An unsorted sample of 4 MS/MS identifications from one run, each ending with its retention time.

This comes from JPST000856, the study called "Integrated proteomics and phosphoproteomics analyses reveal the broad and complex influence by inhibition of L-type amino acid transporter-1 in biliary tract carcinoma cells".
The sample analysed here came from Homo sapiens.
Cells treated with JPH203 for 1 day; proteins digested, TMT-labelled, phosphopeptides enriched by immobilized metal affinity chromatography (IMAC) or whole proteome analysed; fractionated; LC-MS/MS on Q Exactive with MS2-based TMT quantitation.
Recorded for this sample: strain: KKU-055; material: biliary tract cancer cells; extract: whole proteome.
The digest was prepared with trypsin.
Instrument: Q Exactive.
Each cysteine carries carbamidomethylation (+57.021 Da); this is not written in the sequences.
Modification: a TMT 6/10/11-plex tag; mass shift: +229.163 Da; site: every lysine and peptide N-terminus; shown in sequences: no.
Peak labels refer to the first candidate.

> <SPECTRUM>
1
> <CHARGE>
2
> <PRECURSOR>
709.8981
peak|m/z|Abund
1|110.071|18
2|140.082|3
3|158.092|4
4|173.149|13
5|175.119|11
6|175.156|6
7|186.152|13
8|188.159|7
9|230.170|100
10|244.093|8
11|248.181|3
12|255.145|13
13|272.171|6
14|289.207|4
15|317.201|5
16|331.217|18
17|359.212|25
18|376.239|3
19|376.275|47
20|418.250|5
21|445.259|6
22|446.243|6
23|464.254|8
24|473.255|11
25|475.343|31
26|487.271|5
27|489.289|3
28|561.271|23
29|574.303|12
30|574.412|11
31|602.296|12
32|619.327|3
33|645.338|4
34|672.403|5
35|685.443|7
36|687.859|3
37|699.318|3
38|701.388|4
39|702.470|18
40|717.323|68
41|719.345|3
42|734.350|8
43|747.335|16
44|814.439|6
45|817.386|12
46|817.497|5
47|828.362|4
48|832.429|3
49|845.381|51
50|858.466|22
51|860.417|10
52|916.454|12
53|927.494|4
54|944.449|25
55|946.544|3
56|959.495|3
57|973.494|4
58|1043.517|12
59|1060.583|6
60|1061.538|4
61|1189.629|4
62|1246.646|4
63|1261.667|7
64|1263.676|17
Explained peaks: {"230.170": "tag ion", "244.093": "internal NE", "331.217": "a1", "359.212": "b1", "376.275": "y1", "445.259": "a2", "473.255": "b2", "475.343": "y2", "574.303": "a3", "574.412": "y3", "602.296": "b3", "685.443": "y4-NH3", "699.318": "b4-H2O", "701.388": "precursor-NH3^2+", "702.470": "y4", "717.323": "b4", "817.386": "a5", "817.497": "y5", "828.362": "b5-NH3", "845.381": "b5", "916.454": "a6", "944.449": "b6", "946.544": "y6", "1043.517": "b7", "1060.583": "y7"}
Candidates, best first:
* ENEDQVVK | firm
tR = 59.2 min

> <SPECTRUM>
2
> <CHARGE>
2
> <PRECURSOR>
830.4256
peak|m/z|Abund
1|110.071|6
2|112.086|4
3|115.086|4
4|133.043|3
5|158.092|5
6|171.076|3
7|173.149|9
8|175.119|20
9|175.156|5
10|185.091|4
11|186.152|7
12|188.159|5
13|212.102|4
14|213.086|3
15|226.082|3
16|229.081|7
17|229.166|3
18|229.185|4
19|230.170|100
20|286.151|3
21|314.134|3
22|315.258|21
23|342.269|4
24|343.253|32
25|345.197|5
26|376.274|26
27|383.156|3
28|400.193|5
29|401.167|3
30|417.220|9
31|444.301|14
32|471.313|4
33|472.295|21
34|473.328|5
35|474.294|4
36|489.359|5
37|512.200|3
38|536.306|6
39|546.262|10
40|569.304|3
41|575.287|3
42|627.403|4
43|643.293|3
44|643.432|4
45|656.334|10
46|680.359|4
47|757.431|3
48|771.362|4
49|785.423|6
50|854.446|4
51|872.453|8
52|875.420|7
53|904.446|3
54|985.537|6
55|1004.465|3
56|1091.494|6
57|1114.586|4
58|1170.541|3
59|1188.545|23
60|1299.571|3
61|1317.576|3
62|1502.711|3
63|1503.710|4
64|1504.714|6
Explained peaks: {"112.086": "imm R-NH3", "158.092": "y1-NH3", "175.119": "y1", "185.091": "internal PS", "230.170": "tag ion", "286.151": "y2-NH3", "314.134": "internal EPS", "315.258": "a1", "343.253": "b1", "400.193": "y3-NH3", "401.167": "internal PSES", "417.220": "y3", "444.301": "a2", "472.295": "b2", "546.262": "y4", "643.293": "internal PSESLE", "757.431": "a5", "771.362": "y6-NH3", "785.423": "b5", "854.446": "b6-H2O", "872.453": "b6", "875.420": "y7", "985.537": "b7", "1004.465": "y8", "1091.494": "y9", "1114.586": "b8", "1170.541": "y10-H2O", "1188.545": "y10", "1299.571": "y11-H2O", "1317.576": "y11"}
Candidates, best first:
* LEPSESLEENQR | firm
tR = 73.6 min

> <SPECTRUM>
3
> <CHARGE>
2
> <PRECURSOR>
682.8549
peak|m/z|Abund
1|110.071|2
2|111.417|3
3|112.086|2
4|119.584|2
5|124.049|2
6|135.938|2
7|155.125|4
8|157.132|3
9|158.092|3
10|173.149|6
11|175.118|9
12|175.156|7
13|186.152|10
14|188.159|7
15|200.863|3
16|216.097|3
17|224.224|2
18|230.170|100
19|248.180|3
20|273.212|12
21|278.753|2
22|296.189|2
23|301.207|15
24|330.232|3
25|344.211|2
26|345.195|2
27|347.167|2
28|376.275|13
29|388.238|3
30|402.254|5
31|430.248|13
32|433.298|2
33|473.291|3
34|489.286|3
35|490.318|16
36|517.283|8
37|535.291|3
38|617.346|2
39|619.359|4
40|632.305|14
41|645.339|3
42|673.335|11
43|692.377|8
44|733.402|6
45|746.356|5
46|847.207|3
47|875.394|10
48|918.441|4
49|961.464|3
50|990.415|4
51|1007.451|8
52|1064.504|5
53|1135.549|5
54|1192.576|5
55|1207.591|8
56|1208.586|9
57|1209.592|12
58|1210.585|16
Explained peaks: {"230.170": "tag ion", "273.212": "a1", "301.207": "b1", "376.275": "y1", "402.254": "a2", "430.248": "b2", "473.291": "y2-NH3", "490.318": "y2", "645.339": "a4", "673.335": "b4", "692.377": "y4", "875.394": "b6", "918.441": "y6-NH3", "1064.504": "y7"}
Candidates, best first:
* AEQDSDNK | firm
tR = 39.3 min

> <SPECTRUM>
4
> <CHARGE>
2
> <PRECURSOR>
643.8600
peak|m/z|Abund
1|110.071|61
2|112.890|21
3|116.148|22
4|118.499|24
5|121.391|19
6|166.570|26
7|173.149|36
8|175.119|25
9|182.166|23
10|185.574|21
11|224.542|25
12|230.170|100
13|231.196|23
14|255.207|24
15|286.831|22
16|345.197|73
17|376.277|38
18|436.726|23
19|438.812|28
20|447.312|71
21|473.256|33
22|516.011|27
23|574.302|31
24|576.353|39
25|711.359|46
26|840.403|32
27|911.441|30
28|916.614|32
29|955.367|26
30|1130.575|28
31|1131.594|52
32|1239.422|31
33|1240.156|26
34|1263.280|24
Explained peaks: {"110.071": "imm H", "230.170": "tag ion", "345.197": "b1", "376.277": "y1", "447.312": "y2", "473.256": "b2", "574.302": "b3", "576.353": "y3", "711.359": "b4", "840.403": "b5", "911.441": "b6"}
Candidates, best first:
* DQTHEAK | firm
tR = 34.6 min